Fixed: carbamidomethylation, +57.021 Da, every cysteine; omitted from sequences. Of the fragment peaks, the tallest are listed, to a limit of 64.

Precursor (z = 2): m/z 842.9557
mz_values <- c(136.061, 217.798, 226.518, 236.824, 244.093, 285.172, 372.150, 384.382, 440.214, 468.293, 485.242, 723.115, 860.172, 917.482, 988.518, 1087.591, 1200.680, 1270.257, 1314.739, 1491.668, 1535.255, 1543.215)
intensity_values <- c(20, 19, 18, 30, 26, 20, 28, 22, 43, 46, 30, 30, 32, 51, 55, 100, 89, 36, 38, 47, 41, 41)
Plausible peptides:
1. AGNEIIVASNFTPVPR	90%
Calculated monoisotopic mass: 1683.8944 Da
Bonds covered: 6 of 15
Observed mass: 1683.897 Da
Order taken from the database: A1-E4, S9-T12, P13-R16
Explained peaks: NE internal 244.093 | b4 372.150 | y4 468.293 | b5 485.242 | y8 917.482 | y9 988.518 | y10 1087.591 | y11 1200.680

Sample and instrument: The sample was sourced from Salmonella enterica subsp. enterica serovar Typhimurium str. 14028S. Conditions of this sample: strain: 14028s (NCTC 12023); genotype: wild type; material: whole cell lysate; treatment: growth temperature 20 °C; medium: LB medium. The proteins had been digested by trypsin. The instrument in this experiment was Q Exactive.